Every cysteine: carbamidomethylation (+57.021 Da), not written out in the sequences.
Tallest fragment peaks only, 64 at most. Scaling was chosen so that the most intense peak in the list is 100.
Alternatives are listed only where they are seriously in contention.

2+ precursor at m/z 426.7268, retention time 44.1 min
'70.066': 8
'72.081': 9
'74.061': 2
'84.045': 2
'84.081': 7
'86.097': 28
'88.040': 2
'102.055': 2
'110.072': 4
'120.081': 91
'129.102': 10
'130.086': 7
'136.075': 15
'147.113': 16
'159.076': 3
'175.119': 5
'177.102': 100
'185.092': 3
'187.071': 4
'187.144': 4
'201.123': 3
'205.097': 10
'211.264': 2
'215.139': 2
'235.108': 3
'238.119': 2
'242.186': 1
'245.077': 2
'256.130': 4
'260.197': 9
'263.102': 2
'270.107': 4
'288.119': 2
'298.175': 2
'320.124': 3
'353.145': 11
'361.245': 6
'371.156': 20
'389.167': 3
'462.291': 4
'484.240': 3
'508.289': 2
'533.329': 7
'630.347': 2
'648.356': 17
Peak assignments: 147.11 [y1 +K] | 260.20 [y2 +I] | 361.25 [y3 +T] | 462.29 [y4 +T] | 533.33 [y5 +A] | 648.36 [y6 +D] | 205.10 [b2 +GF] | 320.12 [b3 +D] | 129.10 [y1-H2O] | 130.09 [y1-NH3] | 242.19 [y2-H2O] | 630.35 [y6-H2O] | 177.10 [a2] | 159.08 [internal DA-CO] | 187.07 [internal DA] | 187.14 [internal TI-CO] | 215.14 [internal TI] | 235.11 [internal FD-CO] | 263.10 [internal FD] | 270.11 [internal DAT-H2O] | 288.12 [internal DAT] | 389.17 [internal DATT] | 74.06 [Imm-T] | 84.08 [Imm-K-NH3] | 86.10 [Imm-L/I] | 88.04 [Imm-D] | 120.08 [Imm-F]
Interpretation: GFDATTIK
Conf.: 0.99
PTMs: none; Monoisotopic mass: 851.4389 Da; Precursor mass error: +0.2 ppm; Intensity explained: 78%; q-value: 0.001; Measured neutral mass: 851.439 Da

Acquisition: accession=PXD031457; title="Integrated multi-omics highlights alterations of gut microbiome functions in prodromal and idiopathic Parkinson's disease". Proteolytic enzyme: trypsin. These spectra were measured on Q Exactive HF.